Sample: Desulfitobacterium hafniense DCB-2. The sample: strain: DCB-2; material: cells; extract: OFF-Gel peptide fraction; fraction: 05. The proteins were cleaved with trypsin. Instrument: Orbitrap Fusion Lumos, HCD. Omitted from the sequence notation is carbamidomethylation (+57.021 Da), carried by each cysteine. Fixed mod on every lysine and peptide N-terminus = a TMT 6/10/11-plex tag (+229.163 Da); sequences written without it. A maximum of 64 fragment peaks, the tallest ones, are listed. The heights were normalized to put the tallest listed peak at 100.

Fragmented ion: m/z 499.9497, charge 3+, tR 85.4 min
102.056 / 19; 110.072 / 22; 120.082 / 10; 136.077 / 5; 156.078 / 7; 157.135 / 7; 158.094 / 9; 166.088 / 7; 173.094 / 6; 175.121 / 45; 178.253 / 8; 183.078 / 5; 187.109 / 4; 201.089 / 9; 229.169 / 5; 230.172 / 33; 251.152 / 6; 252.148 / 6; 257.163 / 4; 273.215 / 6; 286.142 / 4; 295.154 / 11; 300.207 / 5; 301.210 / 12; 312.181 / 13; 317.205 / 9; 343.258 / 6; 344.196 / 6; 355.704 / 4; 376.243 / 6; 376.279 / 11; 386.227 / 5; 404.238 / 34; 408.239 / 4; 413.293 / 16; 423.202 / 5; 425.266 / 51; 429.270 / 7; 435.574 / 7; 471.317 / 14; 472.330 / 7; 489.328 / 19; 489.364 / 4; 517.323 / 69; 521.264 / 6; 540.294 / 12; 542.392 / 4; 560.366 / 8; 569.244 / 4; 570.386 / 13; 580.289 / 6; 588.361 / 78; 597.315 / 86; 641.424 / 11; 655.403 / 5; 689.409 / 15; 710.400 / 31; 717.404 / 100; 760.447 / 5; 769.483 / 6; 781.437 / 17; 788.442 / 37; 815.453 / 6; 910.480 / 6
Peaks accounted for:
m/z 175.12: y1 +R
m/z 312.18: y2 +H
m/z 425.27: y3 +L
m/z 540.29: y4 +D
m/z 597.32: y5 +G
m/z 710.40: y6 +L
m/z 355.70: y6^2
m/z 781.44: y7 +A
m/z 910.48: y8 +E
m/z 317.21: b1 +S
m/z 404.24: b2 +S
m/z 517.32: b3 +L
m/z 588.36: b4 +A
m/z 717.40: b5 +E
m/z 788.44: b6 +A
m/z 158.09: y1-NH3
m/z 295.15: y2-NH3
m/z 408.24: y3-NH3
m/z 580.29: y5-NH3
m/z 386.23: b2-H2O
m/z 376.24: a2
m/z 489.33: a3
m/z 560.37: a4
m/z 689.41: a5
m/z 760.45: a6
m/z 173.09: internal AE-CO
m/z 183.08: internal AE-H2O
m/z 201.09: internal AE
m/z 251.15: internal LH
m/z 286.14: internal LGD
m/z 423.20: internal GDLH
m/z 102.06: E immonium
m/z 110.07: H immonium
m/z 230.17: intact tag
Candidates, best first:
* SSLAEALGDLHR (secure, 99%)
Chemical formula: C61[13C]4H109N18[15N]O21; Monoisotopic mass: 1496.8150 Da; Precursor mass error: +8.2 ppm; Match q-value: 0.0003; Source protein: Nucleotide-binding protein Dhaf_4722 (Dhaf_4722, B8FYW5); Residues: 72-83; Taxon: Desulfitobacterium hafniense; Precursor neutral mass: 1496.827 Da; Peptide ends: one end was not made by the enzyme; Residues the ladder does not order: none